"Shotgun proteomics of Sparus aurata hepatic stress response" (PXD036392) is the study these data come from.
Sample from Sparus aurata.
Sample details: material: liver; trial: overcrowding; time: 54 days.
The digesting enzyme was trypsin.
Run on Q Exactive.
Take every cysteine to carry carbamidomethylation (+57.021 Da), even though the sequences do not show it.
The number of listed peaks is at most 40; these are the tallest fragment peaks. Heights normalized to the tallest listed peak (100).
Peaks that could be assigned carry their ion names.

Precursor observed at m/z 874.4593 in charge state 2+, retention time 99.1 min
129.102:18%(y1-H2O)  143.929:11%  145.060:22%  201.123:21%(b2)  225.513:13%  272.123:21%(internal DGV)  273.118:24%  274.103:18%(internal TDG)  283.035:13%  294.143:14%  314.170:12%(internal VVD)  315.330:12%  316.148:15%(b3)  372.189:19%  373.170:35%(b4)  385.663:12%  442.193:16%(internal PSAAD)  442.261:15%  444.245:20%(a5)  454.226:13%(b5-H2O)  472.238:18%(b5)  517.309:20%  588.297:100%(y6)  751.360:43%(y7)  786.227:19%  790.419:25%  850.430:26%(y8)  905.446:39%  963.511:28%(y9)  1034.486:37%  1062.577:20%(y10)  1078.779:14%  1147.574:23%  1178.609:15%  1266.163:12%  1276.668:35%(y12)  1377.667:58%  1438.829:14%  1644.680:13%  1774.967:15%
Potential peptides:
1. VTDGVVDVIVYPSAADK	secure, 99%
PTMs: none | Formula: C78H126N18O27 | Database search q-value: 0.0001 | Source protein: APOBEC1 complementation factor (A1CF, A0A671WUU6) | Observed mass: 1746.904 Da
Another precursor seems to contribute: SGQVTELEDSWITQR (2+, m/z 874.93): b2 145.060, b3 273.118, b4 372.189, y4 517.309, y6 790.419, y7 905.446, y8 1034.486, y9 1147.574, y11 1377.667